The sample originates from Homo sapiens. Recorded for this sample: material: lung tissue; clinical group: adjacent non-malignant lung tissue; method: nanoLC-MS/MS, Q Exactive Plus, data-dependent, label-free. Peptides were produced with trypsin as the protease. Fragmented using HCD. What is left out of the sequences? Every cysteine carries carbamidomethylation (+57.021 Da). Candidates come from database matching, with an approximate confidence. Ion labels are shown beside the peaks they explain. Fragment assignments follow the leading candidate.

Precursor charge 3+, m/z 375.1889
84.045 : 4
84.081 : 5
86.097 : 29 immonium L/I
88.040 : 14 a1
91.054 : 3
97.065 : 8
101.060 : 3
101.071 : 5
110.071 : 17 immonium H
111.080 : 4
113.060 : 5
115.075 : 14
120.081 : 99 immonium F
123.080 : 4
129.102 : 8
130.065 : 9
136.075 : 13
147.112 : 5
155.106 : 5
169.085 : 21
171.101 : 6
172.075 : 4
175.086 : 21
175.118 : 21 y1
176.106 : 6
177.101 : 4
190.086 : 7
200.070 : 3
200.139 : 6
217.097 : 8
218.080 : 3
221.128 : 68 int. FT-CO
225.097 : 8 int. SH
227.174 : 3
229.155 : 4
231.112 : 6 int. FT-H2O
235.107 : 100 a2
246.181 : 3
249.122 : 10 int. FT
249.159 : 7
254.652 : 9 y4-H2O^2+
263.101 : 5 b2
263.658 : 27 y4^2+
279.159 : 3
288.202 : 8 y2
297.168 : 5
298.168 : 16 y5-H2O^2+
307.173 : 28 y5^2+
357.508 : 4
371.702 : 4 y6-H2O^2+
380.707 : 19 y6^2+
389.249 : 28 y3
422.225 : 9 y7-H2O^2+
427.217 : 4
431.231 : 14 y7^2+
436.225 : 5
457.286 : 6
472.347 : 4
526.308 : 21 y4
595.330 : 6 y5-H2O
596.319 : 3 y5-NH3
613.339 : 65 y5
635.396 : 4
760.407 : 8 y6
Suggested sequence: N(+0.98)FTFSHTLR
P(correct): 0.99
Could also be: nothing close
Mods: deamidation on N1
Calculated monoisotopic mass: 1122.5458 Da
Precursor error: -0.8 ppm
Bond coverage: 7 of 8
Protein's organism: Homo sapiens